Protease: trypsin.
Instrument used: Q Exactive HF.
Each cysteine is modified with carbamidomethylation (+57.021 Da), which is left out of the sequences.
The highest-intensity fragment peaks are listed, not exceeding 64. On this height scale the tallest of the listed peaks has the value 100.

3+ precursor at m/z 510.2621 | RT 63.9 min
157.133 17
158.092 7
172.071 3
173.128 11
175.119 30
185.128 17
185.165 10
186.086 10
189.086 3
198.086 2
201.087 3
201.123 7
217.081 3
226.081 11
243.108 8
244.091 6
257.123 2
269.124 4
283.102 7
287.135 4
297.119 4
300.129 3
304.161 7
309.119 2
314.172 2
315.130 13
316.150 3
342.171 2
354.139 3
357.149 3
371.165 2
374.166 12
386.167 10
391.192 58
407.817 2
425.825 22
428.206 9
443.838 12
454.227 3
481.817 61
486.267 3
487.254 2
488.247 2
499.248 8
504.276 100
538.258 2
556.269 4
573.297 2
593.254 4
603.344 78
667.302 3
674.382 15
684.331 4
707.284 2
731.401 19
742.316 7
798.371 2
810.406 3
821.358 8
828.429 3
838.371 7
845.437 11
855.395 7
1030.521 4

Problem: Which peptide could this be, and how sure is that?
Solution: IAENAGQNGAVISER
P(correct): 99%

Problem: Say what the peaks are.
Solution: 157.133 is a2; 158.092 is y1-NH3; 172.071 is internal NG; 173.128 is internal IS-CO; 175.119 is y1; 185.128 is b2; 186.086 is internal NA; 189.086 is internal SE-CO; 201.087 is internal AE; 201.123 is internal IS; 217.081 is internal SE; 226.081 is internal EN-H2O; 243.108 is internal QN; 244.091 is internal EN; 257.123 is internal AGQ; 287.135 is y2-NH3; 297.119 is internal AEN-H2O; 300.129 is internal GQN; 304.161 is y2; 314.172 is b3; 315.130 is internal AEN; 357.149 is internal GQNG; 371.165 is internal NAGQ; 374.166 is y3-NH3; 386.167 is internal AENA; 391.192 is y3; 486.267 is y4-H2O; 487.254 is y9 2+; 499.248 is b5; 504.276 is y4; 538.258 is b6-H2O; 556.269 is b6; 603.344 is y5; 667.302 is b7-NH3; 674.382 is y6; 684.331 is b7; 731.401 is y7; 798.371 is b8; 828.429 is y8-NH3; 838.371 is b9-NH3; 845.437 is y8; 855.395 is b9; 1030.521 is y10